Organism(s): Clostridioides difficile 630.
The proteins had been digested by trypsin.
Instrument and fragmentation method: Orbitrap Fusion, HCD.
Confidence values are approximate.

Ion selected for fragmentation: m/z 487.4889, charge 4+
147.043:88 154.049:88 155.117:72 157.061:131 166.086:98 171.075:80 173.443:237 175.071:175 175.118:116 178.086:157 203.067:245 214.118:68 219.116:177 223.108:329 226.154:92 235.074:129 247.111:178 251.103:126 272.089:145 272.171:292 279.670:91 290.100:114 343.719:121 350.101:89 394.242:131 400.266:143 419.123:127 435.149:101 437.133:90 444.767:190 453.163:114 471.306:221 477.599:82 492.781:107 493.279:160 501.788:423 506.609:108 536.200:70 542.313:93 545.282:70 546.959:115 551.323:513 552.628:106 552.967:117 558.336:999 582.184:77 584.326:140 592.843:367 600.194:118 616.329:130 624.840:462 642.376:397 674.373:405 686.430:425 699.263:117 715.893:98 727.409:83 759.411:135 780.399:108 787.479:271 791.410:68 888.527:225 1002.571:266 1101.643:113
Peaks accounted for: {"y1": 175.12, "y2": 272.17, "y3": 400.27, "y4": 471.31, "y5": 558.34, "y5 2+": 279.67, "y6": 686.43, "y6 2+": 343.72, "y7": 787.48, "y7 2+": 394.24, "y8": 888.53, "y8 2+": 444.77, "y9": 1002.57, "y9 2+": 501.79, "y10": 1101.64, "y10 2+": 551.32, "y11 2+": 624.84, "y12 2+": 674.37, "y14 2+": 791.41, "b2": 251.10, "b4": 453.16, "b5": 600.19, "b6": 699.26, "y9-H2O 2+": 492.78, "y9-NH3 2+": 493.28, "y10-H2O 2+": 542.31, "y11-CH4SO 2+": 592.84, "y11-NH3 2+": 616.33, "y12-CH4SO 2+": 642.38, "y14-CH4SO 2+": 759.41, "b4-H2O": 435.15, "b5-CH4SO": 536.20, "b5-H2O": 582.18, "a2": 223.11, "int. SD-CO": 175.07, "int. SD": 203.07, "int. VN": 214.12, "int. M(ox)V-CO": 219.12, "int. KP": 226.15, "int. SM(ox)": 235.07, "int. M(ox)V": 247.11, "int. SDS-H2O": 272.09, "int. SDS": 290.10, "int. DSM(ox)": 350.10, "int. SDSM(ox)": 437.13}
Possible peptides:
- YSDSM(ox)VM(ox)VNTTKSAKPR: firm
Mods: oxidation on M5 and oxidation on M7
Molecular formula: C80H135N23O29S2
Calculated mass: 1945.9237 Da
Mass error: +1.4 ppm
Share of listed intensity explained: 82%
Cleavages seen: 15 of 16
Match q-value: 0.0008
Organism: Clostridioides difficile
Precursor neutral mass: 1945.926 Da